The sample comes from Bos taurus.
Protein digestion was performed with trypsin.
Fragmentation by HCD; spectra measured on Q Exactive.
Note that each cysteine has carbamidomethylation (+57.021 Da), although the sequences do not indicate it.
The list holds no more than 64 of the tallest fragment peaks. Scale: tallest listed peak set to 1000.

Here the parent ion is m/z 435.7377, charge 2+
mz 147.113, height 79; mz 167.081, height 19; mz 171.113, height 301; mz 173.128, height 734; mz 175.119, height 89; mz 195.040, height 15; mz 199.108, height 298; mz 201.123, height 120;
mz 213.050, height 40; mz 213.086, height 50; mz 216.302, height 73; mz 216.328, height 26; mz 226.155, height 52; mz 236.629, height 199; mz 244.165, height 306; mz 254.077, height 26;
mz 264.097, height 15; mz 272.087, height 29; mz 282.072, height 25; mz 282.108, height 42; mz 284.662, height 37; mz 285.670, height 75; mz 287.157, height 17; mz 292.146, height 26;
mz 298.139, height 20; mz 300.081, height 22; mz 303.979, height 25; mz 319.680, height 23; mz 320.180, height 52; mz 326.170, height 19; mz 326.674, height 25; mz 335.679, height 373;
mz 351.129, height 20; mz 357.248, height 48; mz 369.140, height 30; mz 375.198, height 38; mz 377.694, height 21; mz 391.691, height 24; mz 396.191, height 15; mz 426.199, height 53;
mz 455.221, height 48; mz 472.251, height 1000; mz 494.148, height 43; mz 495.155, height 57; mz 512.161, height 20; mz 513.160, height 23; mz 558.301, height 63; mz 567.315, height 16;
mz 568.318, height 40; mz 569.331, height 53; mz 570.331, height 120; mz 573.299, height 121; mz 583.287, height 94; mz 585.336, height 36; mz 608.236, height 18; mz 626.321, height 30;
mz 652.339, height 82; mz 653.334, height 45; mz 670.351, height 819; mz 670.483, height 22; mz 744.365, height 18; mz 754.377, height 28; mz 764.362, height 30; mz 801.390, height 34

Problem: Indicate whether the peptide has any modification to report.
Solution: Modifications to report: none.

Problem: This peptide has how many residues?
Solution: The peptide has 8 residues.

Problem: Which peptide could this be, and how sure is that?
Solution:
#1 SLPTPAER 99%

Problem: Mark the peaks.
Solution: 171.11 internal-PT-CO; 173.13 a2+; 175.12 y1+; 199.11 internal-PT; 201.12 b2+; 236.63 y4++; 298.14 internal-PAE; 326.67 y6-H2O++; 335.68 y6++; 375.20 y3+; 455.22 y4-NH3+; 472.25 y4+; 567.32 b6+; 573.30 y5+; 652.34 y6-H2O+; 670.35 y6+

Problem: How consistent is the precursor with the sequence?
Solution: Taking 435.7376 as the calculated m/z, the error equals +0.2 ppm.

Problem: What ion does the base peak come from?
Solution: The annotation at m/z 472.251 is y4+, which stands for the last 4 residues (PAER), charge 1+.

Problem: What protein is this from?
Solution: A-kinase anchoring protein 12 (AKAP12, A0A3Q1MSB2), residues 1290 to 1297.

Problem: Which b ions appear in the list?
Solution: b2 and b6.